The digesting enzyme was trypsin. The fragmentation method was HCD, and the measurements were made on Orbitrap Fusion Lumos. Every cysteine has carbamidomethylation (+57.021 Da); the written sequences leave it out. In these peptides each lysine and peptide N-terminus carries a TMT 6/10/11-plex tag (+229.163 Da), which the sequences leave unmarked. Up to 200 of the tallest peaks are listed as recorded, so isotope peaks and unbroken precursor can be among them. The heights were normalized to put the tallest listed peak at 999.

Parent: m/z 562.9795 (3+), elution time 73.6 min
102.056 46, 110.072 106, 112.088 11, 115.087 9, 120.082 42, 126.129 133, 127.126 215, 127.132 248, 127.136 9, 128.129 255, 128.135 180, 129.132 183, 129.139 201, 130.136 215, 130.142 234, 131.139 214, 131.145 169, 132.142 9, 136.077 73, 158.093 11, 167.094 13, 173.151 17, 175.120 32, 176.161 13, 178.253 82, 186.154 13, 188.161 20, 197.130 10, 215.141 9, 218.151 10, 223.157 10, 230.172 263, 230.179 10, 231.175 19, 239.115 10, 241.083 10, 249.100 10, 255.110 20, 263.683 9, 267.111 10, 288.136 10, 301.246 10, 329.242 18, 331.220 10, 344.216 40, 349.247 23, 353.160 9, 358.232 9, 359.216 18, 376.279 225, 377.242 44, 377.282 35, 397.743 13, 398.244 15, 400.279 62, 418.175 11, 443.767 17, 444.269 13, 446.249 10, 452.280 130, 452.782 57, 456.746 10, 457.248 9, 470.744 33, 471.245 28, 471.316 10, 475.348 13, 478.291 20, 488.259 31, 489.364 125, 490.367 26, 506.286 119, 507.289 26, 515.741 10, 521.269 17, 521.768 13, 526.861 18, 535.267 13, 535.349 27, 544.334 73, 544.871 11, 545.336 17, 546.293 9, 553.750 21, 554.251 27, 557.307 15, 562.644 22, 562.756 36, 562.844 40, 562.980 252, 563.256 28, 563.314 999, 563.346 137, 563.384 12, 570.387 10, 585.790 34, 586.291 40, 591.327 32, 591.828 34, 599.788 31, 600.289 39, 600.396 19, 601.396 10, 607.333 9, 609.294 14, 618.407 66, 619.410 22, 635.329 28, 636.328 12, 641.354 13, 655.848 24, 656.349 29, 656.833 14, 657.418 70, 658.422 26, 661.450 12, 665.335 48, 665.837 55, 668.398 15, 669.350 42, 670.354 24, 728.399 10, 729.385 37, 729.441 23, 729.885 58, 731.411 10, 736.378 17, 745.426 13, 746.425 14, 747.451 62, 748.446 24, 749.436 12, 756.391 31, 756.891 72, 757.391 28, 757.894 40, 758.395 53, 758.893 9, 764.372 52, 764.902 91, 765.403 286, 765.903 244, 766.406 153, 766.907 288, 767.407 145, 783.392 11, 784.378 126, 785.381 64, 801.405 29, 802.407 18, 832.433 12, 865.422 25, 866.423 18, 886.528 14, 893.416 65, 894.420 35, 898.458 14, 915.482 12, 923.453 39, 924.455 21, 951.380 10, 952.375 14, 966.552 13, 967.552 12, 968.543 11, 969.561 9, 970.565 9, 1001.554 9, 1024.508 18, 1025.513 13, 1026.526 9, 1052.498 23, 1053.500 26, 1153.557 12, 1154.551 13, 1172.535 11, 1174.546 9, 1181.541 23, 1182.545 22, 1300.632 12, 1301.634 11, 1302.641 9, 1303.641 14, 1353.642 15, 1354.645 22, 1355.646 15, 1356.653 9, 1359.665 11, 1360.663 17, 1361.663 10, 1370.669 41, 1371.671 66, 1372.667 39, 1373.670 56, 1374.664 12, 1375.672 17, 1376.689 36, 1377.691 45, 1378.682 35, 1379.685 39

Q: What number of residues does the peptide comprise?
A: Number of residues: 9.

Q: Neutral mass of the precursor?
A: From (m/z − 1.00728) × 3 we get 1685.917 Da.

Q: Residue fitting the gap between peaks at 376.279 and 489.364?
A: The gap equals 113.085 and corresponds to leucine or isoleucine (L/I), which has a residue mass of 113.084.

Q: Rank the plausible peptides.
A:
* FEYDREEIK | 99%

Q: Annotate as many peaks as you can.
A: y1 376.279, y2 489.364, y3 618.407, y4 747.451, y5(2+) 452.280, y7(2+) 591.327, y8(2+) 655.848, b1 377.242, b2 506.286, b3 669.350, b4 784.378, b5(2+) 470.744, b6(2+) 535.267, b7(2+) 599.788, y3-18 600.396, y4-18 729.441, y5-17 886.528, y5-17(2+) 443.767, y6-17 1001.554, b5-17 923.453, b6-17 1052.498, b7-17 1181.541, a1 349.247, a2 478.291, a3 641.354, prec-17(3+) 557.307, prec(3+) 562.980, immonium E 102.056, immonium R-17 112.088, immonium F 120.082, immonium Y 136.077, intact tag 230.172, reporter ion 126.129, reporter ion 127.126, reporter ion 127.132, reporter ion 127.136, reporter ion 128.129, reporter ion 128.135, reporter ion 129.132, reporter ion 129.139, reporter ion 130.136, reporter ion 130.142, reporter ion 131.139, reporter ion 131.145, reporter ion+i 132.142, intact tag+i 231.175, y1+i 377.282, y5-17(2+)+i 444.269, y5(2+)+i 452.782, b5(2+)+i 471.245, y2+i 490.367, b2+i 507.289, y7(2+)+i 591.828, b7(2+)+i 600.289, y3-18+i 601.396, y3+i 619.410, y8(2+)+i 656.349, b3+i 670.354, b4+i 785.381, b5-17+i 924.455, b6-17+i 1053.500, b7-17+i 1182.545

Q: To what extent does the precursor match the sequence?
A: The theoretical m/z is 562.9750, which gives an error of +8.1 ppm.